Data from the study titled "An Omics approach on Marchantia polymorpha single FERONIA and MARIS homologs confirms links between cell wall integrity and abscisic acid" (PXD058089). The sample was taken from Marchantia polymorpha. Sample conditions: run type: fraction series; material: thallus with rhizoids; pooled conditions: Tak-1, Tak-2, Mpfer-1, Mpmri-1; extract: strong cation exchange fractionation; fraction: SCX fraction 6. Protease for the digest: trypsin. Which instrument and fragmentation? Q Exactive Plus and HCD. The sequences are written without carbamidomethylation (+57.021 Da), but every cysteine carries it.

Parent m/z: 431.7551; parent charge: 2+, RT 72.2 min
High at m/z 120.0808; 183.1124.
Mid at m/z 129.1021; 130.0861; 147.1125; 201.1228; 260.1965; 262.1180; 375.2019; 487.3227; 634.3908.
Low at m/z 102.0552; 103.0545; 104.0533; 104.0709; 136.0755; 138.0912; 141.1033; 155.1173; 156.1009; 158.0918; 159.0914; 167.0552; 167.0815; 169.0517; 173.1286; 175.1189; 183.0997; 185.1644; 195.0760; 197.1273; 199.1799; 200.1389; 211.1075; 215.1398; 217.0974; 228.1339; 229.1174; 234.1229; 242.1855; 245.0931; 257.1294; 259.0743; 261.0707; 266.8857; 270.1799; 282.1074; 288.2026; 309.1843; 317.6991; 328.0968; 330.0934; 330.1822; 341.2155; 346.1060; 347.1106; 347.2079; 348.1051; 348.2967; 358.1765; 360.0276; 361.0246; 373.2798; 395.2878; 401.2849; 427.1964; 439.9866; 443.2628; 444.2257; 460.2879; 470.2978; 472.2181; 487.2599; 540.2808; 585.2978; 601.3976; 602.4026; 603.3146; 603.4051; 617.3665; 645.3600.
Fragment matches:
  102.0552 a1
  120.0808 imm. F
  129.1021 y1-18
  130.0861 y1-17
  147.1125 y1
  200.1389 internal NI-28
  201.1228 a2
  211.1075 b2-18
  228.1339 internal NI
  229.1174 b2
  234.1229 internal FN-28
  242.1855 y2-18
  260.1965 y2
  262.1180 internal FN
  309.1843 y5-17^2
  317.6991 y5^2
  341.2155 internal NIL
  358.1765 b3-18
  373.2798 y3
  375.2019 internal FNI
  470.2978 y4-17
  472.2181 b4-18
  487.3227 y4
  585.2978 b5-18
  603.3146 b5
  617.3665 y5-17
  634.3908 y5
Best match: EVFNILK
Estimated confidence: 0.95
Explained intensity: 65% | Species: Marchantia polymorpha | Residues the ladder does not order: E1-V2